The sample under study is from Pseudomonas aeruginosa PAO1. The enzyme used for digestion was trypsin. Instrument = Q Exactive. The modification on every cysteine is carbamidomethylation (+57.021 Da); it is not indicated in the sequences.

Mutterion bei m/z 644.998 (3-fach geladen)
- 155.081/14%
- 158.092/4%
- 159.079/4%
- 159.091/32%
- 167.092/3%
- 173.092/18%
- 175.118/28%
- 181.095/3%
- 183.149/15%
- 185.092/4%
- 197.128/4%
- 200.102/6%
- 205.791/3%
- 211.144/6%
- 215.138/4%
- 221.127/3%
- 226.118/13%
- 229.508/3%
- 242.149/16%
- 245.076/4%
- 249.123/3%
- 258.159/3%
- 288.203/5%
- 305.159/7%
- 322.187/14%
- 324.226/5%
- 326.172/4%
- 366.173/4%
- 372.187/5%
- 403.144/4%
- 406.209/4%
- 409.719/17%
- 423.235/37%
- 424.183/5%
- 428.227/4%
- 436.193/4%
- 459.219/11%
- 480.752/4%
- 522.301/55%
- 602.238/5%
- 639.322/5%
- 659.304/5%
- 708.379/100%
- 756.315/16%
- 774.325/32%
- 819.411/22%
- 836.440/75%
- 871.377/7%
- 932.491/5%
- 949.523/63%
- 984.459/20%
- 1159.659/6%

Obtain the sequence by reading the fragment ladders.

The precursor ion (m/z 644.998, charge 3+) has a neutral mass of 1931.972 Da.

y ladder (C-terminus first), start = water + proton (19.018):
y1 175.118: +156.100 = R
y2 322.187: +147.069 = F
y3 423.235: +101.048 = T
y4 522.301: +99.066 = V
y5 708.379: +186.078 = W
y6 836.440: +128.061 = Q
y7 949.523: +113.083 = L/I
y9 1159.659: +210.136 = possibly L/I + P (order not shown)
Interval from the last y ion to the full peptide (MH+): 773.32 = a stretch that the mass alone does not identify

From the N-terminus, the b series, with one proton (1.007) as its origin:
b2 173.092: +172.085 = possibly A + T (order not shown)
b4 372.187: +199.095 = possibly A + Q (order not shown)
b5 459.219: +87.032 = S
b7 659.304: +200.085 = possibly A + E (order not shown)
b8 774.325: +115.021 = D
b9 871.377: +97.052 = P
b10 984.459: +113.082 = L/I

Partial sequence: (172.085 Da)(199.095 Da)S(200.085 Da)DPLLQWVTFR. I and L are not distinguished.

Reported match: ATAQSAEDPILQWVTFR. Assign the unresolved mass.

Gap 172.085 -> AT (172.085)
Gap 199.095 -> AQ (199.096)
Gap 200.085 -> AE (200.080)
Whole peptide: calculated 1931.974 Da, measured 1931.972.

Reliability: 99%
Fragment ions:
mz,ion
175.118,y1
322.187,y2
423.235,y3
522.301,y4
708.379,y5
836.440,y6
949.523,y7
1159.659,y9
173.092,b2
372.187,b4
459.219,b5
659.304,b7
774.325,b8
871.377,b9
984.459,b10
158.092,y1-17
305.159,y2-17
406.209,y3-17
819.411,y6-17
409.719,y6-18(2+)
932.491,y7-17
155.081,b2-18
226.118,b3-18
756.315,b8-18
639.322,prec-17(3+)
183.149,int. PI-28
200.102,int. AQ
211.144,int. PI
221.127,int. TF-28
242.149,int. LQ
245.076,int. ED
249.123,int. TF
324.226,int. PIL
326.172,int. DPI
403.144,int. SAED
428.227,int. LQW
159.091,imm W